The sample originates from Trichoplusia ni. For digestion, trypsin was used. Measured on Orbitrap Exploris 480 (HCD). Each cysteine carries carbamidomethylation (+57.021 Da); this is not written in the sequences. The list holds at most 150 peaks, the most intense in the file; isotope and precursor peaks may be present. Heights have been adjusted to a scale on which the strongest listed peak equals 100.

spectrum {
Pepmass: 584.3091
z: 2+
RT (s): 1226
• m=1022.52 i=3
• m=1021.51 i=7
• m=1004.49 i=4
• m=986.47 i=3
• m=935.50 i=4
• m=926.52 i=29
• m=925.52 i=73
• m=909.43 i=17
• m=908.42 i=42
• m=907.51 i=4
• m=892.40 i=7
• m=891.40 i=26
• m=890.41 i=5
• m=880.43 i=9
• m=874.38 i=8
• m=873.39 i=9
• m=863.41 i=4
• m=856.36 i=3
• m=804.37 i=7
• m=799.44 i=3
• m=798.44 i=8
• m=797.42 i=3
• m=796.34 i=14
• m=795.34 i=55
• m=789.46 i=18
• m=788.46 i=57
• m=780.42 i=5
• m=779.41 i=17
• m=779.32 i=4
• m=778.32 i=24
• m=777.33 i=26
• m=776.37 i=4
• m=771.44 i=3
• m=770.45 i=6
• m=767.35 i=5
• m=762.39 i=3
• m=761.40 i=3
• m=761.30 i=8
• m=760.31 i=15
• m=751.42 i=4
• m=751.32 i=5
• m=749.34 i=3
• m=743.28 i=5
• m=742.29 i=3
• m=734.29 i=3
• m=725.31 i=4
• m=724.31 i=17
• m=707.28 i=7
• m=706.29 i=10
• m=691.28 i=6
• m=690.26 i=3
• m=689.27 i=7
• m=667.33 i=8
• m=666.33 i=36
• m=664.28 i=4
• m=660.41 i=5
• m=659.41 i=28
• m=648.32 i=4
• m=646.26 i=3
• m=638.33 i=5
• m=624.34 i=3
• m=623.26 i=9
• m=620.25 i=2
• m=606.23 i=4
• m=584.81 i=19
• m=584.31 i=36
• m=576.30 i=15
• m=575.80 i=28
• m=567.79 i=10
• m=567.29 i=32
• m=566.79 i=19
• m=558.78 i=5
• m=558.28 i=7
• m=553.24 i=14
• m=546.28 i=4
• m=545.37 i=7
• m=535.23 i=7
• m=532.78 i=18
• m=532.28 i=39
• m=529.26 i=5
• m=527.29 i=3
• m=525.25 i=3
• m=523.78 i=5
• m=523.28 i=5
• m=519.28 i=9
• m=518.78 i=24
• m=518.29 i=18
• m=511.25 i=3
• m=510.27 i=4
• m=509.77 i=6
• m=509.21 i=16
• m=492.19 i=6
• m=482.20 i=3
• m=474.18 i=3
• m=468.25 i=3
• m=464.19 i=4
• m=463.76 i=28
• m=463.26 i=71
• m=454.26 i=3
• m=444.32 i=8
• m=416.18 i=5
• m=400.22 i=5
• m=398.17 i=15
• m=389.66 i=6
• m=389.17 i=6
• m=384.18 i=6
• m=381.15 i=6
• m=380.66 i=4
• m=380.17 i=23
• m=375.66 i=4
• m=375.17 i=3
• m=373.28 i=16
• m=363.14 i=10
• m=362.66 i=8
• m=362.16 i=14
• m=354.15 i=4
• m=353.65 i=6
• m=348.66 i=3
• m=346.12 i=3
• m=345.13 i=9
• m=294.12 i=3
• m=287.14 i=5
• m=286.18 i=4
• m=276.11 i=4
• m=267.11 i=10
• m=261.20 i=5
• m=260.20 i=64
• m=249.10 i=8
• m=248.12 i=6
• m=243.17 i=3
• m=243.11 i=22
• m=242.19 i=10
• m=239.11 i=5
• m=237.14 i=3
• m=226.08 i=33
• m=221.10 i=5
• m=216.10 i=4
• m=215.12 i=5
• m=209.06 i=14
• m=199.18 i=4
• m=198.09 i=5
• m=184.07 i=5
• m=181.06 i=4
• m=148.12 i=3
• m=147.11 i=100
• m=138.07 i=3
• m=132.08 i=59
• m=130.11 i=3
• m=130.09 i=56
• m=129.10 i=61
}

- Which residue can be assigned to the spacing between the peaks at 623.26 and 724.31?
  The spacing of 101.05 matches threonine (T), whose residue mass is 101.05.

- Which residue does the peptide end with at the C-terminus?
  Lysine [K].

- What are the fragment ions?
  129.10 y1-H2O, 130.09 y1-NH3, 130.11 y1-H2O 13C, 147.11 y1, 148.12 y1 13C, 198.09 internal NT-H2O, 215.12 a2, 216.10 internal NT, 226.08 b2-NH3, 239.11 internal HE-CO, 242.19 y2-H2O, 243.11 b2, 243.17 y2-NH3, 249.10 internal HE-H2O, 260.20 y2, 261.20 y2 13C, 267.11 internal HE, 286.18 internal TAL, 287.14 internal NTA, 353.65 b6-H2O++, 354.15 b6-NH3++, 362.16 b3-H2O, 362.66 b6++, 363.14 b3-NH3, 373.28 y3, 380.17 b3, 381.15 internal HEN, 389.17 b7-H2O++, 389.66 b7-NH3++, 398.17 b7++, 400.22 internal NTAL, 416.18 internal ENTA, 444.32 y4, 454.26 y8-H2O++, 463.26 y8++, 463.76 y8++ 13C, 482.20 internal HENT, 492.19 b4-NH3, 509.21 b4, 518.29 y9-H2O++, 518.78 y9-NH3++, 519.28 y9-NH3++ 13C, 527.29 y9++, 545.37 y5, 575.80 p-NH3++, 576.30 p-NH3++ 13C, 584.31 p++, 584.81 p++ 13C, 606.23 b5-NH3, 623.26 b5, 659.41 y6, 660.41 y6 13C, 706.29 b6-H2O, 707.28 b6-NH3, 724.31 b6, 725.31 b6 13C, 767.35 a7, 770.45 y7-H2O, 777.33 b7-H2O, 778.32 b7-NH3, 779.32 b7-NH3 13C, 788.46 y7, 789.46 y7 13C, 795.34 b7, 796.34 b7 13C, 880.43 a8, 890.41 b8-H2O, 891.40 b8-NH3, 892.40 b8-NH3 13C, 907.51 y8-H2O, 908.42 b8, 909.43 b8 13C, 925.52 y8, 926.52 y8 13C, 1004.49 b9-NH3, 1021.51 b9, 1022.52 b9 13C

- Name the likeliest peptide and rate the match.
  NQHENTALLK
How sure: 0.99

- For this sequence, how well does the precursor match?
  Error in ppm: -0.6 (calculated m/z 584.3095).

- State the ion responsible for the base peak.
  The annotation at m/z 147.11 is y1, which stands for the last residue (K), charge 1+.

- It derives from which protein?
  Large ribosomal subunit protein eL33 (LOC113493012, A0A7E5VE68), residues 66 to 75.

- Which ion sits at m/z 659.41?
  You are looking at y6 at m/z 659.41, which corresponds to the last 6 residues (NTALLK), charge 1+.